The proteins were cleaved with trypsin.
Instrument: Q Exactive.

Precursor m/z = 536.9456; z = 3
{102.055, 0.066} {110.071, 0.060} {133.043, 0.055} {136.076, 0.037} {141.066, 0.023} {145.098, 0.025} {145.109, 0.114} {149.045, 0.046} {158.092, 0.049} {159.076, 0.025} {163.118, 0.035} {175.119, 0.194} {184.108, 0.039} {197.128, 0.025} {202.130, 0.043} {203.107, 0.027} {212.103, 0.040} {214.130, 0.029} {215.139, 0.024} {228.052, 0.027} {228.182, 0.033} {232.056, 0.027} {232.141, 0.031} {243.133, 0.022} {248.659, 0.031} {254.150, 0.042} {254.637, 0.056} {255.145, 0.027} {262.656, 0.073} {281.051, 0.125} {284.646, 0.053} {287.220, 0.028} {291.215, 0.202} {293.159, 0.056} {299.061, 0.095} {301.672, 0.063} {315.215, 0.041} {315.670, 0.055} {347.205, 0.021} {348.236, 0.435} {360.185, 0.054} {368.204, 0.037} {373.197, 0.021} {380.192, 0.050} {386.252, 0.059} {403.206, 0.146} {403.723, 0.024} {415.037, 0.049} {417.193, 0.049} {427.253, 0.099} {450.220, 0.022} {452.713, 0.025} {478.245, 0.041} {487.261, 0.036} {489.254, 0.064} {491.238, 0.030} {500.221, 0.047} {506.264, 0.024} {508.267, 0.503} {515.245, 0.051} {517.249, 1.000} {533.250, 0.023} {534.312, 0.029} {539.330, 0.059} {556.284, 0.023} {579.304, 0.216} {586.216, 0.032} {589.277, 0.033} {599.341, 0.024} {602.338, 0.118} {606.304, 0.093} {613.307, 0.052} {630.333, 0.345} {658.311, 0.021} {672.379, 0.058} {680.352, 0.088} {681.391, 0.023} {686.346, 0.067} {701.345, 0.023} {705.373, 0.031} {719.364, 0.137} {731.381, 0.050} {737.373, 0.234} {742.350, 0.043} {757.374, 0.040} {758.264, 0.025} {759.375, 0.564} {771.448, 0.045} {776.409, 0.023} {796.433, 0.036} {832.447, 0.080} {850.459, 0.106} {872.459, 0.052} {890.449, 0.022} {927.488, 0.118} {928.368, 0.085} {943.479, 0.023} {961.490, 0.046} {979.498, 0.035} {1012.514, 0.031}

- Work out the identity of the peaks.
  291.215 → y1 +K[iTRAQ4plex]
348.236 → y2 +G
508.267 → y3 +C[Carbamidomethyl]
254.637 → y3²⁺
579.304 → y4 +A
680.352 → y5 +T
737.373 → y6 +G
850.459 → y7 +L
979.498 → y8 +E
232.141 → b1 +[iTRAQ4plex]-S
403.206 → b3 +GN
517.249 → b4 +N
630.333 → b5 +I
759.375 → b6 +E
872.459 → b7 +L
491.238 → y3-NH3
719.364 → y6-H2O
360.185 → y6-H2O²⁺
832.447 → y7-H2O
961.490 → y8-H2O
500.221 → b4-NH3
613.307 → b5-NH3
742.350 → b6-NH3
1012.514 → b9-H2O
489.254 → a4
602.338 → a5
731.381 → a6
141.066 → int GT-H2O
159.076 → int GT
215.139 → int IE-CO
243.133 → int IE
102.055 → imm(E)
133.043 → imm(C(cam))
145.109 → cleaved tag

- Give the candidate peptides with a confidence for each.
  [iTRAQ4plex]-SGNNIELGTAC[Carbamidomethyl]GK[iTRAQ4plex]
Certainty: very strong, 99%
Lower-ranked matches: none

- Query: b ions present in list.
  b1, b3, b4, b5, b6 and b7.

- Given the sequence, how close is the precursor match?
  Against the calculated m/z of 536.9466, the error is -1.9 ppm.